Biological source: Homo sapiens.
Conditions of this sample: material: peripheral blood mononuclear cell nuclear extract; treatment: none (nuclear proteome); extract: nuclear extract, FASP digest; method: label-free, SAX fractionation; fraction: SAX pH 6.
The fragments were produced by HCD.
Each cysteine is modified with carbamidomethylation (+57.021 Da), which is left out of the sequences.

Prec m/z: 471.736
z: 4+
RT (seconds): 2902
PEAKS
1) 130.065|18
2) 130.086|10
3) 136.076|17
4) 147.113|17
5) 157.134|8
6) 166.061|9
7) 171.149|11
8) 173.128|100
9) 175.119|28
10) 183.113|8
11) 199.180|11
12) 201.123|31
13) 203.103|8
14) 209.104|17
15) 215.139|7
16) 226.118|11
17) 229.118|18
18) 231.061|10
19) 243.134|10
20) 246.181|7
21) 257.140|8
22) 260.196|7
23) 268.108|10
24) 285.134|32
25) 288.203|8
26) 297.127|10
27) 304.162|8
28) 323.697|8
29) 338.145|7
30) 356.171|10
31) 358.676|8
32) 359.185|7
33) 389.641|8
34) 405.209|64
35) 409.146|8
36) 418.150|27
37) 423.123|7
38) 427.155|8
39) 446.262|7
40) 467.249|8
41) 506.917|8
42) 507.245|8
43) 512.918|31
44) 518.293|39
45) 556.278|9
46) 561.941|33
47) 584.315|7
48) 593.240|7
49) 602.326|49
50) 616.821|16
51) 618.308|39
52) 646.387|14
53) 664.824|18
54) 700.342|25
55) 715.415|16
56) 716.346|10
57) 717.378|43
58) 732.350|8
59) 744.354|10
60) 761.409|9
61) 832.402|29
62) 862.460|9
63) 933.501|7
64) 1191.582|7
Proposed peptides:
#1 SLFHAHEEATDKITER (confident, 99%)
Formula: C81H126N24O28 | Theoretical neutral mass: 1882.9173 Da | Intensity explained: 49% | Protein match: Dedicator of cytokinesis protein 2 (DOCK2, Q92608) | Organism: Homo sapiens
Fragment ions:
  175.119 y1 +R
  304.162 y2 +E
  405.209 y3 +T
  518.293 y4 +I
  646.387 y5 +K
  323.697 y5(2+)
  761.409 y6 +D
  862.460 y7 +T
  933.501 y8 +A
  467.249 y8(2+)
  1191.582 y10 +EE
  664.824 y11(2+) +H
  700.342 y12(2+) +A
  512.918 y13(3+) +H
  561.941 y14(3+) +F
  201.123 b2 +SL
  183.113 b2-H2O
  173.128 a2
  209.104 int. HA
  215.139 int. IT
  257.140 int. FH-CO
  285.134 int. FH
  338.145 int. AHE
  356.171 int. FHA